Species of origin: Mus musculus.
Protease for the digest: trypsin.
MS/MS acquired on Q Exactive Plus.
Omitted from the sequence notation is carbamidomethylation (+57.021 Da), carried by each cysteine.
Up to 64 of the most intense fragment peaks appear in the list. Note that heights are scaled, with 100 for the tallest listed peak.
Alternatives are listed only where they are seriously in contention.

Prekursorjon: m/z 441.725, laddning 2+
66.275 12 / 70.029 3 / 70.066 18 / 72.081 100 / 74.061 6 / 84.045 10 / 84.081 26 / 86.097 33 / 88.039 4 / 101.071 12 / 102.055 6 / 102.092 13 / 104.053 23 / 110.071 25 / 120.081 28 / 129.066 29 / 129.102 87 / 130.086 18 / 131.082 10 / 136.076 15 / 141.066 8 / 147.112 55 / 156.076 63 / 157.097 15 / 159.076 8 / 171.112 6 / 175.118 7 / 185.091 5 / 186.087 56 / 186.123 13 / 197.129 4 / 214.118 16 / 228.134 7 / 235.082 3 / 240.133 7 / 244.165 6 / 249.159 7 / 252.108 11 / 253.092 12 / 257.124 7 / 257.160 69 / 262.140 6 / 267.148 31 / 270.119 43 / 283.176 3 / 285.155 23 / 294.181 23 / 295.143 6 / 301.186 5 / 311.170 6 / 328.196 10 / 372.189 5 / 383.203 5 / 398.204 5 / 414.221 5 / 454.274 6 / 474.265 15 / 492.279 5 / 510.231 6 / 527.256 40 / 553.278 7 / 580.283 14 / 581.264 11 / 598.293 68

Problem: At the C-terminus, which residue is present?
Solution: Histidine (H).

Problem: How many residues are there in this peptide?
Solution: 10 residues long.

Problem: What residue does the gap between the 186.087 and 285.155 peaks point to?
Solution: Between the peaks lies a gap of 99.068, matching valine (V), for which the residue mass is 99.068.

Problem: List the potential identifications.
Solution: AGGVASGLNH
Confidence: 99%

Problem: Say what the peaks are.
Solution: 72.081 is immonium V | 86.097 is immonium L/I | 101.071 is a2 | 110.071 is immonium H | 129.066 is b2 | 129.102 is internal-GV-CO | 131.082 is internal-AS-CO | 141.066 is internal-AS-H2O | 156.076 is y1 | 157.097 is internal-GV | 159.076 is internal-AS | 171.112 is internal-VA | 186.087 is b3 | 214.118 is internal-GGV | 228.134 is internal-LN | 252.108 is y2-H2O | 253.092 is y2-NH3 | 257.160 is a4 | 267.148 is b4-H2O | 270.119 is y2 | 285.155 is b4 | 372.189 is internal-SGLN | 383.203 is y3 | 510.231 is y5-NH3 | 527.256 is y5 | 580.283 is y6-H2O | 581.264 is y6-NH3 | 598.293 is y6

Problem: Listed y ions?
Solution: y1, y2, y3, y5 and y6.

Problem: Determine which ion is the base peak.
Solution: What appears at m/z 72.081 is immonium V, namely the immonium ion of valine.

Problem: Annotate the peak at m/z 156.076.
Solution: Assignment for m/z 156.076: y1, i.e. the last residue (H), charge 1+.